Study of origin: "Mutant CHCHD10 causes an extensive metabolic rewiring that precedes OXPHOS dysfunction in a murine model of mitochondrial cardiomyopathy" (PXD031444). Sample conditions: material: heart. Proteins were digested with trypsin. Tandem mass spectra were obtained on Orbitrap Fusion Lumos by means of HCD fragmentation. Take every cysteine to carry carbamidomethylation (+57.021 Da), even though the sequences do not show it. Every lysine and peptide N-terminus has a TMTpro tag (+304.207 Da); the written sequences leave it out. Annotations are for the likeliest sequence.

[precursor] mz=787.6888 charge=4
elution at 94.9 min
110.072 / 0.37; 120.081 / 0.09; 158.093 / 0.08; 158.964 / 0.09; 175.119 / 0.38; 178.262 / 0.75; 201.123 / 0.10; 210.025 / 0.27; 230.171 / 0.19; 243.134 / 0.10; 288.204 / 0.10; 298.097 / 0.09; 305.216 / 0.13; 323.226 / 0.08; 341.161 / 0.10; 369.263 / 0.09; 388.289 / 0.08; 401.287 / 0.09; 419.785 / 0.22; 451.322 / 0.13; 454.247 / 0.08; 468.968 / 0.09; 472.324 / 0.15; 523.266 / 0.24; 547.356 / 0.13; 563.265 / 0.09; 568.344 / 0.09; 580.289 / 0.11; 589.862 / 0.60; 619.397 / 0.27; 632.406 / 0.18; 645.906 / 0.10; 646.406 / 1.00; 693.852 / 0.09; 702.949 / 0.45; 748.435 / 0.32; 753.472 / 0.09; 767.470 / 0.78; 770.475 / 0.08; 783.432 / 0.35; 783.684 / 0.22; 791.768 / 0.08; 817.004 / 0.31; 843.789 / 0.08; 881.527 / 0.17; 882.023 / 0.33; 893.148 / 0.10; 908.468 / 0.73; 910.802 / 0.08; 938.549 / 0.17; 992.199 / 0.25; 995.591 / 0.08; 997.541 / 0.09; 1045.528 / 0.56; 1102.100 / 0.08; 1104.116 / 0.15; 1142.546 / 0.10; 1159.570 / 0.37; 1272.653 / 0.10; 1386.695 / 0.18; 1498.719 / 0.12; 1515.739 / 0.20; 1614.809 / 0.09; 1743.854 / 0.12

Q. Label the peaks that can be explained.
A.
y1: 175.12
y2: 288.20
y3: 401.29
y4: 472.32
y5: 619.40
y6: 748.44
y7: 908.47
y8: 1045.53
y8^2: 523.27
y9: 1159.57
y9^2: 580.29
y10: 1272.65
y11: 1386.70
y11^2: 693.85
y12: 1515.74
y13: 1614.81
y14: 1743.85
b1^2: 369.26
b2^2: 419.79
b5^2: 589.86
b6^2: 646.41
b7^2: 702.95
b8^2: 767.47
b9^2: 817.00
b10^2: 881.53
b11^2: 938.55
b16^3: 843.79
y1-17: 158.09
y9-17: 1142.55
y12-17: 1498.72
parent-17^4: 783.43
internal-IE: 243.13
internal-HC: 298.10
internal-PWG: 341.16
internal-PWGI: 454.25
Imm-H: 110.07
Imm-F: 120.08
whole tag: 305.22
parent-17^4 isotope: 783.68
b10^2 isotope: 882.02

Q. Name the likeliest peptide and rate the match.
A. KTPWGIIEVENLNHCEFALLR
P(correct): 99%
Other possibilities: none found

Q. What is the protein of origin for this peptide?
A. Neuronal-specific septin-3 (Septin3, Q9Z1S5), residues 281 to 301.

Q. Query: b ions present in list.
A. b1, b2, b5, b6, b7, b8, b9, b10, b11 and b16.

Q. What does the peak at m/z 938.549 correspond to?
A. That's b11^2 at m/z 938.549, in other words the first 11 residues (KTPWGIIEVEN), charge 2+.

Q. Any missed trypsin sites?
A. 1; cleavage was missed after K1.